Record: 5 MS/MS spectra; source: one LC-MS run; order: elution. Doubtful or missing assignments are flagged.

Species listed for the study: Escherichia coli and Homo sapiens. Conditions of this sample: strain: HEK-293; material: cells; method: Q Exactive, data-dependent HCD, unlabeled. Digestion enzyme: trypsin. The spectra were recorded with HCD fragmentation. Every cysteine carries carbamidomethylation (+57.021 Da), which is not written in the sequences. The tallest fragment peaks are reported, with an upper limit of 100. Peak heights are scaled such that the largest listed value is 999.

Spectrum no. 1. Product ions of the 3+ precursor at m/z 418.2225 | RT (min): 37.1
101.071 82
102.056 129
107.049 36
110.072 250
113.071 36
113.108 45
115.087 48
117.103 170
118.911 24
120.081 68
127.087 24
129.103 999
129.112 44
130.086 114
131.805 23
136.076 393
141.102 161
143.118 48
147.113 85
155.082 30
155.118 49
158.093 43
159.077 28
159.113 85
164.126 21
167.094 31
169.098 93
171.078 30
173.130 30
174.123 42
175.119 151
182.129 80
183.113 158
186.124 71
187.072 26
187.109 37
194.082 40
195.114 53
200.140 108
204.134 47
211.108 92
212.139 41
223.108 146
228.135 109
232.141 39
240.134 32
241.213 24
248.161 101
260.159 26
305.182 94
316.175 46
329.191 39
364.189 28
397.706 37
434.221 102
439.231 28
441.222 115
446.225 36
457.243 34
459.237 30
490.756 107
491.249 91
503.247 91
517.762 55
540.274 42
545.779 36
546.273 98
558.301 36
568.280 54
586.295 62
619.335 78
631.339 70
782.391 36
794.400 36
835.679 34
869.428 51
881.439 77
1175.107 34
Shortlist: unknown

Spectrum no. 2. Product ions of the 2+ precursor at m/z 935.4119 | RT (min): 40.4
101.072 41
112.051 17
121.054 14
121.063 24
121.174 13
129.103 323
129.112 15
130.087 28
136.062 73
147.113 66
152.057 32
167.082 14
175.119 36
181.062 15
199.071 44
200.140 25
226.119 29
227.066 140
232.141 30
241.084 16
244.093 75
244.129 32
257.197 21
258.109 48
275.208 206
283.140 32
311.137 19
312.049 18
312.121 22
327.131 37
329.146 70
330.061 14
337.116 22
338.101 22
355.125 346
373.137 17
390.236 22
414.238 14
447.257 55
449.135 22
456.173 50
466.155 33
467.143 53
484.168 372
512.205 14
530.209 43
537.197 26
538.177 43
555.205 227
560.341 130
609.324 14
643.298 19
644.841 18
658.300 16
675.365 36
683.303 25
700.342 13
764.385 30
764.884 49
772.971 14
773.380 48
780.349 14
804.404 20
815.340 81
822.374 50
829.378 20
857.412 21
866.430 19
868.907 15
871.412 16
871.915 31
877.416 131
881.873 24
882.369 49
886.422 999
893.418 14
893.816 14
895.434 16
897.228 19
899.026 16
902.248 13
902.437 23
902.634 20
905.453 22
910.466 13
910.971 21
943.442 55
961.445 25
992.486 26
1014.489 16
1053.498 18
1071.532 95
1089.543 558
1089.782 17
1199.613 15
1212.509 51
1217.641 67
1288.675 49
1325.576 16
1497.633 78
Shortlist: none found

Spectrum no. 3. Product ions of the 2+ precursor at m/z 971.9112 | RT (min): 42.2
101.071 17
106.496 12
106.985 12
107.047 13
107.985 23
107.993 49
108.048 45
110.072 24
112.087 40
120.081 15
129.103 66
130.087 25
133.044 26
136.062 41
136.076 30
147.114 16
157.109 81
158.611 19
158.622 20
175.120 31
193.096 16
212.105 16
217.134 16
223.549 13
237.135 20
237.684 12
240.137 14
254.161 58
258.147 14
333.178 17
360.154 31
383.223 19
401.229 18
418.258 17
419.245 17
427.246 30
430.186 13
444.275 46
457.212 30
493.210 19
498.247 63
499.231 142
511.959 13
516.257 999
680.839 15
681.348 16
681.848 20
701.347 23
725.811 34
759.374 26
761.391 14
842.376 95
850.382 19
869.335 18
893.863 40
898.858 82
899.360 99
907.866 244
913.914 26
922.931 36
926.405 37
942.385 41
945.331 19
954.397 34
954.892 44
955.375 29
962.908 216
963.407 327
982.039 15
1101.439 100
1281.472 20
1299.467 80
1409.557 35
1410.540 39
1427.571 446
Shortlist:
* RPFDPNDRCYECGEK (0.99)
Formula: C80H119N25O28S2; Error: -1.0 ppm; Protein match: Serine/arginine-rich splicing factor 7 (SRSF7, Q16629); Position in protein: 98-112
Matched peaks:
112.087: imm R-NH3
120.081: imm F
129.103: y1-H2O
130.087: y1-NH3
133.044: imm C(cam)
136.076: imm Y
147.114: y1
212.105: internal PN
237.135: b2-NH3
254.161: b2
258.147: y2-H2O
333.178: y3
360.154: internal PFD
383.223: b3-H2O
401.229: b3
493.210: y4
498.247: b4-H2O
499.231: b4-NH3
516.257: b4
725.811: b11++
842.376: b7
893.863: y14++
898.858: b14++
899.360: b14++ iso1
945.331: y7
962.908: p-H2O++
963.407: p-NH3++
1101.439: y8
1409.557: y11-H2O
1410.540: y11-NH3
1427.571: y11

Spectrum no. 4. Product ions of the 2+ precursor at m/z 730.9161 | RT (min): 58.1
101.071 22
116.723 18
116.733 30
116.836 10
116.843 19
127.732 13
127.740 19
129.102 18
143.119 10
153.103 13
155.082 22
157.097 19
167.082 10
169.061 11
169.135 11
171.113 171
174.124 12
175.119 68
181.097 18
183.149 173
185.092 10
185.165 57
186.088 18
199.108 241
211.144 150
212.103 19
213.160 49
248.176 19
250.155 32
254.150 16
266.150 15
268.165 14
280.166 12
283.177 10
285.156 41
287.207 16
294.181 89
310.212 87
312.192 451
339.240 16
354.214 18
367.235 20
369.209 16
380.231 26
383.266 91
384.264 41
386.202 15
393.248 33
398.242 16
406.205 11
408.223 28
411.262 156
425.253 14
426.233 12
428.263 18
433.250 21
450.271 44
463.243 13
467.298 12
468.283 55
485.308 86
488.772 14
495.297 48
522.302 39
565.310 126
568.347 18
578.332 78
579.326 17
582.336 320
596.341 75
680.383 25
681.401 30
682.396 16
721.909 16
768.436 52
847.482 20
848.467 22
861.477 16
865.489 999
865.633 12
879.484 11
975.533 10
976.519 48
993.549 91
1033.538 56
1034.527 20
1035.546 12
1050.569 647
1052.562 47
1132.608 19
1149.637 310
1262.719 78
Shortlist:
* TPLVKDIIMSSTR (0.90)
Formula: C63H113N17O20S; Error: +7.4 ppm; Protein match: 4,5-DOPA dioxygenase extradiol (ygiD, P24197); Position in protein: 2-14
Matched peaks:
171.113: a2
175.119: y1
181.097: b2-H2O
199.108: b2
294.181: b3-H2O
310.212: internal PLV
312.192: b3
383.266: a4
393.248: b4-H2O
411.262: b4
680.383: y12++
721.909: p-H2O++
1033.538: y9-NH3
1050.569: y9
1132.608: y10-NH3
1149.637: y10
1262.719: y11

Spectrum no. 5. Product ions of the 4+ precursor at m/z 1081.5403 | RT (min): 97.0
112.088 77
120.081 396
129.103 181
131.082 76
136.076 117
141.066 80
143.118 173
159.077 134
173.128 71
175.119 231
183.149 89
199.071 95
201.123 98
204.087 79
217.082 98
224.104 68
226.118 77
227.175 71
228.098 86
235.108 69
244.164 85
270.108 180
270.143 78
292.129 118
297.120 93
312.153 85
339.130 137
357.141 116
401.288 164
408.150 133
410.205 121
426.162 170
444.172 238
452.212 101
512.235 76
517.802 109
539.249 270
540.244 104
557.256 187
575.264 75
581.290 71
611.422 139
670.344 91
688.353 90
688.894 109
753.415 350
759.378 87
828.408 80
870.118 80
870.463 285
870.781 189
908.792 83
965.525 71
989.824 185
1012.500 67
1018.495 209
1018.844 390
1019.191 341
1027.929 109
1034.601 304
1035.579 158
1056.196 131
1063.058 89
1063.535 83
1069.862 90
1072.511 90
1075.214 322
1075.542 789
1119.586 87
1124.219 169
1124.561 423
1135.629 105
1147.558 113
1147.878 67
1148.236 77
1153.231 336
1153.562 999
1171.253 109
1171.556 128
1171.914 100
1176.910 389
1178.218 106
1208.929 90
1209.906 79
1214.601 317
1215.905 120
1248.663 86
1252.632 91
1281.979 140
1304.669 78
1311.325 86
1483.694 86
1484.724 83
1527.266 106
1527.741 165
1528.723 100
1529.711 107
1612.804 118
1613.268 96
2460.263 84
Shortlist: unassigned